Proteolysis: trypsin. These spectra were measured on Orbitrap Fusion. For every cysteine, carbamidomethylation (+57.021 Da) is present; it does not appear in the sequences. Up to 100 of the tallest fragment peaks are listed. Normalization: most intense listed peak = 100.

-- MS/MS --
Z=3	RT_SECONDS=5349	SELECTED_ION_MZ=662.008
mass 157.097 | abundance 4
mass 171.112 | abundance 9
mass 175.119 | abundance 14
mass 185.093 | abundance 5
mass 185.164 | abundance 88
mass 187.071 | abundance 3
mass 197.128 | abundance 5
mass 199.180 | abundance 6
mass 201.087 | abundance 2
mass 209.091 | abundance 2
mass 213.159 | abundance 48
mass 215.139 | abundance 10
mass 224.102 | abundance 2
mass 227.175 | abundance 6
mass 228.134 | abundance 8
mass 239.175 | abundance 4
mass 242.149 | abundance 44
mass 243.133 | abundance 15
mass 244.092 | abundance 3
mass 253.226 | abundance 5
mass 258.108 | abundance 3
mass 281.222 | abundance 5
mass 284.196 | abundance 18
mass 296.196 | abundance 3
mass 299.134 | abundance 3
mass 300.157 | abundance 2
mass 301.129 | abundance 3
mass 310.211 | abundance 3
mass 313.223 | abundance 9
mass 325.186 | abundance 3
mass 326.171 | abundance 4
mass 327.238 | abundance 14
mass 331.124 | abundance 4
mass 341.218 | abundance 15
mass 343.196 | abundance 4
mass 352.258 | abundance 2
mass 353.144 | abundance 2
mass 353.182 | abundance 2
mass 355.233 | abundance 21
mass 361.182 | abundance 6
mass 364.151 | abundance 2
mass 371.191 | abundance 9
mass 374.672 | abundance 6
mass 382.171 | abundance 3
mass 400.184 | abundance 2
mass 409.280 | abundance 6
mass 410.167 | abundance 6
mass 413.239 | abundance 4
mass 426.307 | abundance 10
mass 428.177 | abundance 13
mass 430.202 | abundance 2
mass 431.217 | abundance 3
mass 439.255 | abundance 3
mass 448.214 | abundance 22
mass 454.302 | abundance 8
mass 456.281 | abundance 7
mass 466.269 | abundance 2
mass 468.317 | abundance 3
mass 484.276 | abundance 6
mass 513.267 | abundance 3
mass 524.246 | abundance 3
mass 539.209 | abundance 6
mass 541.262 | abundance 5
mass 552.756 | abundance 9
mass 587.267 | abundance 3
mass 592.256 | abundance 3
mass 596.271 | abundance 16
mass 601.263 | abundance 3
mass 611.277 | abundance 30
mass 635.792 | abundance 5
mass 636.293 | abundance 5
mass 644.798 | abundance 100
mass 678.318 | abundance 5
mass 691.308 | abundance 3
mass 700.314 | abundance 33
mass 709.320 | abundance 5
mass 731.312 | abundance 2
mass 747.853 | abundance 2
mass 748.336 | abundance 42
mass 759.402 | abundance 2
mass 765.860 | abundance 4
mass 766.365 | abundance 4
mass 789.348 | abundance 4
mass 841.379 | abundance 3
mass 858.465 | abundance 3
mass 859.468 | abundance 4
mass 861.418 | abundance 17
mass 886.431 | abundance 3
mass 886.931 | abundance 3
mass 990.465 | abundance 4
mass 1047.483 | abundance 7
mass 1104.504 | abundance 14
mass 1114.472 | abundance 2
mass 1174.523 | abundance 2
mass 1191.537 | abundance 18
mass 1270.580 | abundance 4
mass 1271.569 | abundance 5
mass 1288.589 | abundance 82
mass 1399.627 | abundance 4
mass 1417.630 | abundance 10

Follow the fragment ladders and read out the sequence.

The neutral mass is 1983.002 Da for the 3+ precursor at m/z 662.008.

Here is the y series, read from the C-terminus and starting from water plus a proton (19.018):
y1 175.119: +156.101 = R
y 361.182: +186.063 = a mass that would fit W, or A + D, or E + G
y 448.214: +87.032 = S
y 611.277: +163.063 = Y
y 748.336: +137.059 = H
y 861.418: +113.082 = L/I
y 990.465: +129.047 = E
y 1047.483: +57.018 = G
y 1104.504: +57.021 = G
y 1191.537: +87.033 = S
y 1288.589: +97.052 = P
y 1417.630: +129.041 = E
Delta (MH+ - last y): 566.38 = a stretch of undetermined residues

Series: b; read from: N-terminus; start: a proton (1.007):
b2 213.159: +212.152 = a mass that would fit L/I + V
b3 284.196: +71.037 = A
b4 341.218: +57.022 = G
b5 454.302: +113.084 = L/I

Given the precursor mass, the b ion at 454.302 and the y ion at 1417.630 break bonds that are 113.08 apart: L/I

So far the sequence reads [212.152 Da]AGLLEPSGGELHYS[186.063 Da]R, with masses in place of the unread parts. Each L may be isoleucine.

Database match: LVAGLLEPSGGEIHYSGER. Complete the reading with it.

212.152 = LV (calculated 212.152)
186.063 = GE (calculated 186.064)
Whole peptide: calculated 1983.006 Da, measured 1983.002.

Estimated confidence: 0.99
Assigned peaks: 175.119 y1, 361.182 y3, 448.214 y4, 611.277 y5, 748.336 y6, 374.672 y6^2+, 861.418 y7, 431.217 y7^2+, 990.465 y8, 1047.483 y9, 524.246 y9^2+, 1104.504 y10, 552.756 y10^2+, 1191.537 y11, 596.271 y11^2+, 1288.589 y12, 644.798 y12^2+, 1417.630 y13, 709.320 y13^2+, 765.860 y14^2+, 886.431 y17^2+, 213.159 b2, 284.196 b3, 341.218 b4, 454.302 b5, 430.202 y4-18, 731.312 y6-17, 587.267 y11-18^2+, 1270.580 y12-18, 1271.569 y12-17, 635.792 y12-18^2+, 1399.627 y13-18, 700.314 y13-18^2+, 185.164 a2, 313.223 a4, 426.307 a5, 157.097 PS-28 internal, 171.112 VA internal, 185.093 PS internal, 187.071 GE internal, 199.180 LL-28 internal, 215.139 LE-28 internal, 227.175 LL internal, 228.134 VAG internal, 242.149 AGL internal, 243.133 LE internal, 244.092 GGE internal, 299.134 PSGG internal, 300.157 GEI internal, 301.129 HY internal, 331.124 SGGE internal, 355.233 AGLL internal, 413.239 GLLE internal, 428.177 PSGGE internal, 541.262 PSGGEI internal, 636.293 y12-18^2+ isotope, 766.365 y14^2+ isotope, 886.931 y17^2+ isotope